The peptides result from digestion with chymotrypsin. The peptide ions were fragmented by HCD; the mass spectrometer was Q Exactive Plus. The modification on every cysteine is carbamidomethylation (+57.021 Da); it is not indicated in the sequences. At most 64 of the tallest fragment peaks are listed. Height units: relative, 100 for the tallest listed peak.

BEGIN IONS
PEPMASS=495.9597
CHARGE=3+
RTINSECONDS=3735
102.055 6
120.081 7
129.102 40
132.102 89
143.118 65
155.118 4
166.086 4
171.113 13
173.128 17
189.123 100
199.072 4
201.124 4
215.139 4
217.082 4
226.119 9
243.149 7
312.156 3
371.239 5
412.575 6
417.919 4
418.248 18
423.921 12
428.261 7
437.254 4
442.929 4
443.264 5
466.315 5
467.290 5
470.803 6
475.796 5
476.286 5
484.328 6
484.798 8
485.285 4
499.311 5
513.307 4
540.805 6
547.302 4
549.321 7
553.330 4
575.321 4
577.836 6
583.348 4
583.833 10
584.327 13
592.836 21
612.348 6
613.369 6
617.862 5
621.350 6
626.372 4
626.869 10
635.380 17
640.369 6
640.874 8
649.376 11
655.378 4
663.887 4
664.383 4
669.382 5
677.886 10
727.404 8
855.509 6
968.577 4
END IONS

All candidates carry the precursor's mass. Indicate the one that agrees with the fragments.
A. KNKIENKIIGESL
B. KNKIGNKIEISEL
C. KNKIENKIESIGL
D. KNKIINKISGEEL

Answer: C (KNKIENKIESIGL). Matched fragment ions of the b and y series: 12 for A, 8 for B, 16 for C and 6 for D.

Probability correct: 0.99
Identified fragments:
132.102,y1
189.123,y2
437.254,y8^2+
243.149,b2
371.239,b3
484.328,b4
613.369,b5
727.404,b6
855.509,b7
428.261,b7^2+
968.577,b8
484.798,b8^2+
549.321,b9^2+
592.836,b10^2+
649.376,b11^2+
677.886,b12^2+
171.113,y2-H2O
226.119,b2-NH3
466.315,b4-H2O
467.290,b4-NH3
475.796,b8-H2O^2+
476.286,b8-NH3^2+
540.805,b9-NH3^2+
583.833,b10-H2O^2+
584.327,b10-NH3^2+
640.369,b11-H2O^2+
640.874,b11-NH3^2+
669.382,b12-NH3^2+
173.128,internal-SI-CO
199.072,internal-ES-H2O
201.124,internal-SI
217.082,internal-ES
102.055,immonium E